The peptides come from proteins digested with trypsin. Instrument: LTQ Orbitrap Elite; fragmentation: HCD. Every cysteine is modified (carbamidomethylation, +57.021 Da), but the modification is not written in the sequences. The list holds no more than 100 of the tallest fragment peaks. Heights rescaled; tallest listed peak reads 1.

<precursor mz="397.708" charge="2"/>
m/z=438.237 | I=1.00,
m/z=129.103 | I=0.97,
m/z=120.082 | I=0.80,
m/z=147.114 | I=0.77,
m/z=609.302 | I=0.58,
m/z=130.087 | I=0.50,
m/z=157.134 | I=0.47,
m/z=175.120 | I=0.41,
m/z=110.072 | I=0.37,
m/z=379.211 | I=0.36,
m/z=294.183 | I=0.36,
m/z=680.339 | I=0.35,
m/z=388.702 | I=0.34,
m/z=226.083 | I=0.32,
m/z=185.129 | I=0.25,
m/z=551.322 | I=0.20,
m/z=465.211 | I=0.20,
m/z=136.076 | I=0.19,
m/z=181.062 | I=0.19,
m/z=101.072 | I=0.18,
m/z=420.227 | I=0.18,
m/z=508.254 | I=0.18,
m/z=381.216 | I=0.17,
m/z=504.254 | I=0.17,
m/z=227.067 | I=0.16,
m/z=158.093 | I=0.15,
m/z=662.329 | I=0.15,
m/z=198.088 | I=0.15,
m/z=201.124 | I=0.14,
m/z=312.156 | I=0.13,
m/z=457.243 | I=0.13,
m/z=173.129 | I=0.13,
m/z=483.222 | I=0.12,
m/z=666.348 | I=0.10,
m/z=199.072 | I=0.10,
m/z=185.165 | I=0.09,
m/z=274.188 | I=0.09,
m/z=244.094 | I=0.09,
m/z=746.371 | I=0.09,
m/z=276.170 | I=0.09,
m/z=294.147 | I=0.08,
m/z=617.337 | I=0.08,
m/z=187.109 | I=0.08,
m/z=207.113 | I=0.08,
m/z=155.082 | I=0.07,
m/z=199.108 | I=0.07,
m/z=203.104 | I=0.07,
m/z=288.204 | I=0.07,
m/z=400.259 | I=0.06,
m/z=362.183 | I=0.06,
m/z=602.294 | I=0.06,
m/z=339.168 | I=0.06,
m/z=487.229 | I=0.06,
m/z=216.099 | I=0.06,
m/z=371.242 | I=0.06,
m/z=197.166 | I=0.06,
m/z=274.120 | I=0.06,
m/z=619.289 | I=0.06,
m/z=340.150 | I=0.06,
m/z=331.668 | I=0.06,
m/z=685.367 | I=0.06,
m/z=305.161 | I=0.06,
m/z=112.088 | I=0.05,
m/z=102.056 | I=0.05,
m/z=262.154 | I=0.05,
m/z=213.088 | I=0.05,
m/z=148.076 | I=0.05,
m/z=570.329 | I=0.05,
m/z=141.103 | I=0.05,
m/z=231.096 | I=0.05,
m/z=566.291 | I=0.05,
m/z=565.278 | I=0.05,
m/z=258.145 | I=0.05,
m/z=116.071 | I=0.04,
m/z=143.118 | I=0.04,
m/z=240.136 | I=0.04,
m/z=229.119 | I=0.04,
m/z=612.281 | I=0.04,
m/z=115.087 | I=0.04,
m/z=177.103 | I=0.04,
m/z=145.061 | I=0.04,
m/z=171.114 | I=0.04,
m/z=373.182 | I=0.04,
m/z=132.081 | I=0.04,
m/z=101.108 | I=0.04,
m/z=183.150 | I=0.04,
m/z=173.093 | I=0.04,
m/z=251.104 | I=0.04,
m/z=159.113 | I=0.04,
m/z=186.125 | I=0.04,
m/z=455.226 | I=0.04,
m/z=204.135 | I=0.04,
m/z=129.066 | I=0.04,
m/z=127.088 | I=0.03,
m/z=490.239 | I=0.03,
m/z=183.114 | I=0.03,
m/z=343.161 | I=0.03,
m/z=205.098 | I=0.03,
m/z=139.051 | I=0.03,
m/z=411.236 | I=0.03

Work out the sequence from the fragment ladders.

The precursor at m/z 397.708, charge 2+, has a neutral mass of 793.401 Da.

y ladder, read from the C-terminal end, beginning with water plus a proton (19.018):
y1 147.114: +128.096 = K
y2 294.183: +147.069 = F
y3 381.216: +87.033 = S
y4 438.237: +57.021 = G
y5 551.322: +113.085 = L/I
y6 666.348: +115.026 = D
Final y -> MH+: 128.06 = Q

QDIGSFK, calculated mass 793.397 Da, is the peptide that was matched. Note that the steps do not separate L from I.

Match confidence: 99%
Assigned peaks: 438.237 -> y4; 129.103 -> y1-18; 120.082 -> F immonium; 147.114 -> y1; 130.087 -> y1-17; 294.183 -> y2; 388.702 -> p-18^2; 226.083 -> b2-18; 551.322 -> y5; 101.072 -> a1; 420.227 -> y4-18; 381.216 -> y3; 227.067 -> b2-17; 483.222 -> b5-18; 666.348 -> y6; 244.094 -> b2; 276.170 -> y2-18; 339.168 -> b3-18; 216.099 -> a2; 340.150 -> b3-17; 258.145 -> int. IGS; 240.136 -> int. IGS-18; 101.108 -> K immonium
Likely also present: KVNDILNQSR, 3+, precursor 396.22. Ions: 175.120 -> y1; 262.154 -> y2; 457.243 -> b4; 504.254 -> y4; 570.329 -> b5; 617.337 -> y5